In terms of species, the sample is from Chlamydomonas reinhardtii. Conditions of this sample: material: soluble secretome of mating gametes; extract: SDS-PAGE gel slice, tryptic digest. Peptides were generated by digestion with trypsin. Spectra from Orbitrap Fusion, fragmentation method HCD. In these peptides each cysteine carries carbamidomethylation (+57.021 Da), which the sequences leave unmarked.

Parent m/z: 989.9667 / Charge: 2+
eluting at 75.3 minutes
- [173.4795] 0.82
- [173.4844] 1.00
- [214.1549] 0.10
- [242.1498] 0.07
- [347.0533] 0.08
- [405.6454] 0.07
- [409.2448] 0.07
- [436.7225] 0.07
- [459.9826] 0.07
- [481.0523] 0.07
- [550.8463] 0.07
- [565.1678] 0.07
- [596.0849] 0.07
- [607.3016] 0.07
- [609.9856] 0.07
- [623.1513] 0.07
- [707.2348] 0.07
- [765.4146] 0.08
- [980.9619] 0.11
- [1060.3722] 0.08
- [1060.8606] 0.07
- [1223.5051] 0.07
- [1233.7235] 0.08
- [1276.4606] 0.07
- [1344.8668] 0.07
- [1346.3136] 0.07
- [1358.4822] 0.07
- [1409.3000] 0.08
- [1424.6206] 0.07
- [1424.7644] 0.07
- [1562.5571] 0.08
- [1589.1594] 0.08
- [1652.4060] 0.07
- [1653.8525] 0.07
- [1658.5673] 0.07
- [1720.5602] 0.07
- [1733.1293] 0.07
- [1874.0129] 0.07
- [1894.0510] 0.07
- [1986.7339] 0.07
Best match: QILAEADENDDDVIQYK (60%)
Measured neutral mass: 1977.919 Da
Labelled peaks:
ion	m/z
y6	765.4146
y12	1424.6206
b2	242.1498
b4-NH3	409.2448
a2	214.1549
precursor-H2O^2+	980.9619